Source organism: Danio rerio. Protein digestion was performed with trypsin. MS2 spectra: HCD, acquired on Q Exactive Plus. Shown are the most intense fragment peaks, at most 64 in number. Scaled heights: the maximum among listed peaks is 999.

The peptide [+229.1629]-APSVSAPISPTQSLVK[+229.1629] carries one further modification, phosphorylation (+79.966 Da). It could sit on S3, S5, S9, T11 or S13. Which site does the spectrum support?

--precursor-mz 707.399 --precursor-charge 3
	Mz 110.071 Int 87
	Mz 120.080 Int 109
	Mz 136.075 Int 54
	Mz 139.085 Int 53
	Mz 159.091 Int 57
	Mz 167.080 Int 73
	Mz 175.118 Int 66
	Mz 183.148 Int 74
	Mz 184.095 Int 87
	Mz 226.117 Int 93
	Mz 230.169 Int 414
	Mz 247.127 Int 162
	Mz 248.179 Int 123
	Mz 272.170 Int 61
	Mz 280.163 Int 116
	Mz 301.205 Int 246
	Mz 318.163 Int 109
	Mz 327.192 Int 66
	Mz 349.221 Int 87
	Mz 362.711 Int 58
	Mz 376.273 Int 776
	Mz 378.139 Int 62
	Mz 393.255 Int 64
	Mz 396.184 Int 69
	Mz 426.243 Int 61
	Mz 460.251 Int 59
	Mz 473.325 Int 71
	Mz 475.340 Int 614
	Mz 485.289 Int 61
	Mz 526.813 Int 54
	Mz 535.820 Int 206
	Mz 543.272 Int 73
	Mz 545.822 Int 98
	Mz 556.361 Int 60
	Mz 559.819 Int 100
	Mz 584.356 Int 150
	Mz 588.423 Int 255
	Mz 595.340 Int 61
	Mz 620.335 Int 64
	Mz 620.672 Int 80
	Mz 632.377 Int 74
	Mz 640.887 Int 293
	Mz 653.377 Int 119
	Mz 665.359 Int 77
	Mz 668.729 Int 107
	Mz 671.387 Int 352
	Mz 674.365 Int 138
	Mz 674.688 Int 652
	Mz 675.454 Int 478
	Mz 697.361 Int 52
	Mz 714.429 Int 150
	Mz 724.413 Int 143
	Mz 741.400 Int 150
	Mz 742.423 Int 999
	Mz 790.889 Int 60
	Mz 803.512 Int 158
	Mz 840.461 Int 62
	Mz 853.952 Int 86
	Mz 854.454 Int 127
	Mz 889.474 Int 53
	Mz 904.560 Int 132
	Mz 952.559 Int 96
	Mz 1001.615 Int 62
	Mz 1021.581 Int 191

Ion evidence (y6 at 904.560 and y7 at 1001.615) fits S9, not T11. There is a fit between b5 at 671.387, b6 at 742.423 and b8 at 952.559 and S9, and none between b5 at 671.387, b6 at 742.423 and b8 at 952.559 and S5. y4 at 675.454, y5 at 803.512 and y6 at 904.560: consistent with S9, not with S13. The modified residue is S9: [+229.1629]-APSVSAPIS[+79.9663]PTQSLVK[+229.1629].

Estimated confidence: 0.99
Peaks accounted for: y1 376.273, y2 475.340, y3 588.423, y4 675.454, y5 803.512, y6 904.560, y7 1001.615, b1 301.205, b3 485.289, b4 584.356, b5 671.387, b6 742.423, b8 952.559, y5-H2O^2 393.255, y8-H3PO4^2 535.820, y10-H3PO4^2 640.887, b5-H2O 653.377, b6-H2O 724.413, b9-H3PO4 1021.581, a4 556.361, a6 714.429, internal-PIS[+79.9663] 378.139, cleaved tag 230.169